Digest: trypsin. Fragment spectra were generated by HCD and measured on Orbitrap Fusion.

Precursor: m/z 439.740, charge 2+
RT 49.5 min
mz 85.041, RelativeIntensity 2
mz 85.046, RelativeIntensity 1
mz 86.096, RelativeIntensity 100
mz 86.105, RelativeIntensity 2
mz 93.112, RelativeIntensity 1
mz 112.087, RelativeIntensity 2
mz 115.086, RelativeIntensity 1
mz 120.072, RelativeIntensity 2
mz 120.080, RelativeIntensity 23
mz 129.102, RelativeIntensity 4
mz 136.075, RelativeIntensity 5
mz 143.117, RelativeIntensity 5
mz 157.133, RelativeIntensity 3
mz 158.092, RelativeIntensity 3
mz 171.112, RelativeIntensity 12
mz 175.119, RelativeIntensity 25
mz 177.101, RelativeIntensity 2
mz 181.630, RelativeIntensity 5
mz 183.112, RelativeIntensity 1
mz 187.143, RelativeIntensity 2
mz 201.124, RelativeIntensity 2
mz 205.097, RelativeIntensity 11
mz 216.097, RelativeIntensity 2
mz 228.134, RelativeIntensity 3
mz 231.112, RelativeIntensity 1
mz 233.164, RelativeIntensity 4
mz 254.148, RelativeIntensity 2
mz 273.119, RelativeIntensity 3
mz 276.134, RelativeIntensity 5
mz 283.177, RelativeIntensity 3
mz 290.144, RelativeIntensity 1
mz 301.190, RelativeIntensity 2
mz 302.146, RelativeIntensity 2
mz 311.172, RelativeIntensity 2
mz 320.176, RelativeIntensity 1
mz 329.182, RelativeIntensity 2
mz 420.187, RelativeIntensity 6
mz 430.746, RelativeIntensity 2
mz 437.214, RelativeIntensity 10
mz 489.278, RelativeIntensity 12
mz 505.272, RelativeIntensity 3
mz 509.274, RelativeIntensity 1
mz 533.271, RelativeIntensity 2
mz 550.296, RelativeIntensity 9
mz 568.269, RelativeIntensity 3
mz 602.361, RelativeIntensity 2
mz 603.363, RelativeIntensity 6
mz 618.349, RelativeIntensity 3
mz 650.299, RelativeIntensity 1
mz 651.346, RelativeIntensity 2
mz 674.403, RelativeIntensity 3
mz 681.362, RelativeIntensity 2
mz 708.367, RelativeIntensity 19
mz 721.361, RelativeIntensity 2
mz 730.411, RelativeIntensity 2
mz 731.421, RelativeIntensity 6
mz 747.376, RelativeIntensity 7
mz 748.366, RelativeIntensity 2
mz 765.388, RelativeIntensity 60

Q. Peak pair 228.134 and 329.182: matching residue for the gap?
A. Here the gap is 101.048, a match for threonine (T) with its residue mass of 101.048.

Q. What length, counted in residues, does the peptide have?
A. Peptide length = 8 residues.

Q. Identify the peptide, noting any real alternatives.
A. IGGTIFDR
Probability correct: 0.99
Lower-ranked matches: n/a

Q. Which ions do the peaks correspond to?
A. 175.119 -> y1 +R | 290.144 -> y2 +D | 437.214 -> y3 +F | 550.296 -> y4 +I | 651.346 -> y5 +T | 708.367 -> y6 +G | 765.388 -> y7 +G | 171.112 -> b2 +IG | 228.134 -> b3 +G | 329.182 -> b4 +T | 158.092 -> y1-NH3 | 273.119 -> y2-NH3 | 420.187 -> y3-NH3 | 533.271 -> y4-NH3 | 747.376 -> y7-H2O | 748.366 -> y7-NH3 | 311.172 -> b4-H2O | 143.117 -> a2 | 216.097 -> int GGT | 86.096 -> Imm-L/I | 112.087 -> Imm-R-NH3 | 120.080 -> Imm-F

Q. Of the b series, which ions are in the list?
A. b2, b3 and b4.